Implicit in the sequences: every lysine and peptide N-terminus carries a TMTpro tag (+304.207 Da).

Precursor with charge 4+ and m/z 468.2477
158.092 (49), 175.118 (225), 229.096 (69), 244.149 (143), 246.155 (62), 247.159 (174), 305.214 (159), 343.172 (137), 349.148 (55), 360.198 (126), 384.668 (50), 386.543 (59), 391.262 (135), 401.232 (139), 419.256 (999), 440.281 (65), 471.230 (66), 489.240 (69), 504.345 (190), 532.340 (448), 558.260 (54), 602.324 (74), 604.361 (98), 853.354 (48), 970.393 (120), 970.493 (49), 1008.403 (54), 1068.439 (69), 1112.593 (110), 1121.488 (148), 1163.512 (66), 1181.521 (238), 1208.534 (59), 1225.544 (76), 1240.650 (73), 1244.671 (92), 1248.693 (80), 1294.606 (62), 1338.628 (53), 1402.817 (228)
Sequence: NILLTNEQLENAR with a calcium ion in place of two protons (+37.947 Da) (unlocalised)
How sure: 90%
Source protein: Sideroflexin-1 (Sfxn1, Q99JR1)
Position in protein: 36-48
Protein's organism: Mus musculus
Peak labels:
y1-NH3: 158.092
y1: 175.118
y2: 246.155
tag ion: 305.214
y3-NH3: 343.172
y3: 360.198
a1: 391.262
b1: 419.256
y4-H2O: 471.230
y4: 489.240
a2: 504.345
b2: 532.340
y5: 602.324
y10: 1225.544
y11: 1338.628

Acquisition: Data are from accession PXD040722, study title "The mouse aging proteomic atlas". The sample derives from Mus musculus. Sample details: strain: C57BL/6J; genotype: wild type; mixed in run: ages 6, 15, 24 and 30 months. The peptides result from digestion with trypsin. The experiment used Orbitrap Fusion Lumos as its mass spectrometer.